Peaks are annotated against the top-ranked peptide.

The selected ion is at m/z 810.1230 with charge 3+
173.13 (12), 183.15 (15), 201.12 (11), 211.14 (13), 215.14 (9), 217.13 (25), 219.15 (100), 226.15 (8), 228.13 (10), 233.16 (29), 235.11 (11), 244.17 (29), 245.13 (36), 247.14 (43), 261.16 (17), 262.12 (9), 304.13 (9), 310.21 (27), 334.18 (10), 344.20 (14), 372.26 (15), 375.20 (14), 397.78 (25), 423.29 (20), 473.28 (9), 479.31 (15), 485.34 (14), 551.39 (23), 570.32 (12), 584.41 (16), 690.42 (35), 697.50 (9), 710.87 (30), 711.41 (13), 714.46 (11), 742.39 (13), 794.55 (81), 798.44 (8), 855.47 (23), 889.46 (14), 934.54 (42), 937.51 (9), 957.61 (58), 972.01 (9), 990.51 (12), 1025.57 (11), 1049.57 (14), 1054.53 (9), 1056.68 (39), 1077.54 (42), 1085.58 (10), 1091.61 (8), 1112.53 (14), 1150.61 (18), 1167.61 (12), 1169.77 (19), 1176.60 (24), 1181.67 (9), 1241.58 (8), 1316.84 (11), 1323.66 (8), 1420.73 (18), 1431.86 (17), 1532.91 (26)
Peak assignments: 244.17 y2+ +PK, 372.26 y3+ +K, 485.34 y4+ +L, 584.41 y5+ +V, 697.50 y6+ +I, 794.55 y7+ +P, 397.78 y7++, 957.61 y8+ +Y, 479.31 y8++, 1056.68 y9+ +V, 1169.77 y10+ +L, 1316.84 y11+ +F, 1431.86 y12+ +D, 1532.91 y13+ +T, 1091.61 y19++, 247.14 b2+ +VF, 334.18 b3+ +S, 1112.53 b10+, 226.15 y2-H2O+, 1241.58 b11-H2O+, 219.15 a2+, 183.15 int PI-CO, 211.14 int PI, 215.14 int TL, 233.16 int FL-CO, 235.11 int FS, 261.16 int FL, 262.12 int FN, 310.21 int PIV, 423.29 int PIVL, 473.28 int LVYP, 551.39 int PIVLK
Peptide: VFSSFNTLTDFLVYPIVLKPK
Estimated probability: 0.99
Modifications: none
Chemical formula: C119H182N24O30
Intensity explained: 58%
Cleavages seen: 14 of 20
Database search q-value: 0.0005
Protein match: Glucose-methanol-choline oxidoreductase N-terminal domain-containing protein (PSYICH_LOCUS1777, A0A9P0CJ19)
Protein positions: 390-410
Observed mass: 2427.347 Da

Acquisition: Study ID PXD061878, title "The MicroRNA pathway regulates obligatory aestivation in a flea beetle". The sample originates from Psylliodes chrysocephalus. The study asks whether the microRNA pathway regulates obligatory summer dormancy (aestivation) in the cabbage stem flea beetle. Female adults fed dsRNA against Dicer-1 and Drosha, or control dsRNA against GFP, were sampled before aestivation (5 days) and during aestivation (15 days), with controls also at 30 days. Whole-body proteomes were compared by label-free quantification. Recorded for this sample: material: whole body, adult females (pool of 4). Digestion was done with trypsin. Recorded with HCD fragmentation (instrument: Q Exactive).